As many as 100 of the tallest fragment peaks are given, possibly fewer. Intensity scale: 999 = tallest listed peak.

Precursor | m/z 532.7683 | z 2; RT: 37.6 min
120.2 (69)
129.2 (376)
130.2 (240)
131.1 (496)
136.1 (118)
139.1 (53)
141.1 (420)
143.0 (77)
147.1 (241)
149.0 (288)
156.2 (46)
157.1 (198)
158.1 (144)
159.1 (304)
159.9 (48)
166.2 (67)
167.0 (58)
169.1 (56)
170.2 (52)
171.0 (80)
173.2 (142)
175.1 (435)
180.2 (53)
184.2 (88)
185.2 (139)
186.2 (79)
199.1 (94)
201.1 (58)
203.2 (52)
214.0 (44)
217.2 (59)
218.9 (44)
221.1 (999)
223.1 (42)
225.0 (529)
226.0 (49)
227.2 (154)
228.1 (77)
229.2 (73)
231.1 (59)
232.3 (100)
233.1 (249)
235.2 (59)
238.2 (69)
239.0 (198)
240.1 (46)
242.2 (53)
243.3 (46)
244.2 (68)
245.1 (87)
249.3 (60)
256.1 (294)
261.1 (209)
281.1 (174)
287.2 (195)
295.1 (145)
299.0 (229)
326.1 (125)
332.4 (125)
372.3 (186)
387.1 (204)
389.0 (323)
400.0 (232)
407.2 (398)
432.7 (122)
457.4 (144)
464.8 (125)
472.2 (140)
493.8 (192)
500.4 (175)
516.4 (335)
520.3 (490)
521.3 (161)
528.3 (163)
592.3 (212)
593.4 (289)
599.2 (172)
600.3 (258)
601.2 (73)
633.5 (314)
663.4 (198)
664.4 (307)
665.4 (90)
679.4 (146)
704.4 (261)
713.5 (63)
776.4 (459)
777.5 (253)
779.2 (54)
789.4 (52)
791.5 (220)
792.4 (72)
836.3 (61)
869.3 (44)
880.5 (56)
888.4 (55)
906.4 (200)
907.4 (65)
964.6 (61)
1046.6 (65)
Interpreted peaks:
147.1: y1 +K
407.2: y3 +ME
520.3: y4 +L
633.5: y5 +L
704.4: y6 +A
791.5: y7 +S
906.4: y8 +D
159.1: b2 +GT
789.4: b8
129.2: y1-H2O
888.4: y8-H2O
141.1: b2-H2O
256.1: b3-H2O
131.1: a2
521.3: y4 isotope
792.4: y7 isotope
907.4: y8 isotope
Putative peptide: GTDSALLMEK - confident
Modifications: none | Molecular formula: C44H77N11O17S | Share of listed intensity explained: 26% | Backbone bonds with an ion: 8 of 9 | Source protein: Alpha/beta hydrolase fold protein (MSMEI_2029, I7FAC0) | Location: 91-100 | Protein's organism: Mycolicibacterium smegmatis | Precursor neutral mass: 1063.522 Da | Order not fixed by the main ion series: G1-T2

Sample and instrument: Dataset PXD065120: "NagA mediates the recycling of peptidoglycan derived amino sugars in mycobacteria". Origin (species): Mycolicibacterium smegmatis. The digestion used trypsin. The data come from Orbitrap Fusion. MS2 resolution: low (0.5 m/z tolerance).